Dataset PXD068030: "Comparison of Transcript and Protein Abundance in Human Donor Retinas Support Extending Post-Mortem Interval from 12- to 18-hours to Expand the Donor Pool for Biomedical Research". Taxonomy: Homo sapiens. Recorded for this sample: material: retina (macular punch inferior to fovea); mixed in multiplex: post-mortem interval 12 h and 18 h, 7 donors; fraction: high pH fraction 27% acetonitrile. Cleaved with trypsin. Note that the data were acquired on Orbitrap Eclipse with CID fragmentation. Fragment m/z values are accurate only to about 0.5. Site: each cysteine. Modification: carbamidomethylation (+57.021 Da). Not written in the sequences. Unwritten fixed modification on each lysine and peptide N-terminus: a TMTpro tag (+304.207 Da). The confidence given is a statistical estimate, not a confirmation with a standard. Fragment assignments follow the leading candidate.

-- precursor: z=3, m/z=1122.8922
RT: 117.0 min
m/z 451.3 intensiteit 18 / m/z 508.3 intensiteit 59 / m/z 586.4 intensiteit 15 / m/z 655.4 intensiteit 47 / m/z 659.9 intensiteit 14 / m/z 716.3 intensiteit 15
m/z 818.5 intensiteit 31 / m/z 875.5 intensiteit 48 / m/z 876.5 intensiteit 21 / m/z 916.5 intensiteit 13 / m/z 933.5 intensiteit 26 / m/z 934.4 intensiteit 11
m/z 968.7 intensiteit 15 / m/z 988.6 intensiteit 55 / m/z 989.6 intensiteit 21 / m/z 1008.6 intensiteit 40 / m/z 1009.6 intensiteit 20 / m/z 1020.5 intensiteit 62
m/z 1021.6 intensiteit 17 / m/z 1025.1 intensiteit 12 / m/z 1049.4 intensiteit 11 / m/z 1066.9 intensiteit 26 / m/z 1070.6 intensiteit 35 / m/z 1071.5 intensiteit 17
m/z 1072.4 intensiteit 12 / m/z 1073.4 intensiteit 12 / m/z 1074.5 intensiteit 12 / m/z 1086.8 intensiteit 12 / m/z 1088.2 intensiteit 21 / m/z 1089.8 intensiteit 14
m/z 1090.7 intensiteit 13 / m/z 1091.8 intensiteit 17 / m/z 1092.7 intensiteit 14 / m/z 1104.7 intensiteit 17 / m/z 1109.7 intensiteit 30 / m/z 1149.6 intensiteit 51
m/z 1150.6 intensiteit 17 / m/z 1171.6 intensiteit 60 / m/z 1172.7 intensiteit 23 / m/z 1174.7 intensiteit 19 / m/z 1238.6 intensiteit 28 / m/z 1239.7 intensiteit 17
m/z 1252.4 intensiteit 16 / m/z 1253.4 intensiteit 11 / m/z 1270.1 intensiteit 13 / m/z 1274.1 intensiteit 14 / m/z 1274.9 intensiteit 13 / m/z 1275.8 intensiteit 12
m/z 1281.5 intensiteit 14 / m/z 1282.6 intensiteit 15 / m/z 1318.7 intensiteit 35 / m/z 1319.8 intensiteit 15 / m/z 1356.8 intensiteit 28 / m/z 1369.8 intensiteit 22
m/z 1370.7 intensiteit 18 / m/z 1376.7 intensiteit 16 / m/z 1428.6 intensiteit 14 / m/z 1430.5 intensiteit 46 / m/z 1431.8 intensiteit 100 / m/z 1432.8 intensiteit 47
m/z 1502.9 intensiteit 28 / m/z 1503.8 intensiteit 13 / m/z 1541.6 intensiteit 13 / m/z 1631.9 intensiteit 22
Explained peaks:
m/z 451.3: y1
m/z 508.3: y2
m/z 655.4: y3
m/z 818.5: y4
m/z 933.5: y5
m/z 1020.5: y6
m/z 1149.6: y7
m/z 1376.7: y9
m/z 968.7: y14^2+
m/z 1025.1: y15^2+
m/z 1008.6: b6
m/z 1171.6: b7
m/z 1318.7: b8
m/z 1431.8: b9
m/z 1502.9: b10
m/z 1631.9: b11
m/z 1109.7: b16^2+
m/z 1356.8: b20^2+
m/z 1430.5: b21^2+
m/z 916.5: y5-17
m/z 934.4: y5 iso1
m/z 1009.6: b6 iso1
m/z 1021.6: y6 iso1
m/z 1150.6: y7 iso1
m/z 1172.7: b7 iso1
m/z 1319.8: b8 iso1
m/z 1432.8: b9 iso1
m/z 1503.8: b10 iso1
Top candidate: FIDNTLYFIAEDDENLESDYFGK
Chance of being right: 0.99
Theoretical neutral mass: 3365.6477 Da
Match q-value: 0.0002
Protein: Interleukin-18 (IL18, Q14116)
Position in protein: 18-40
Organism: Homo sapiens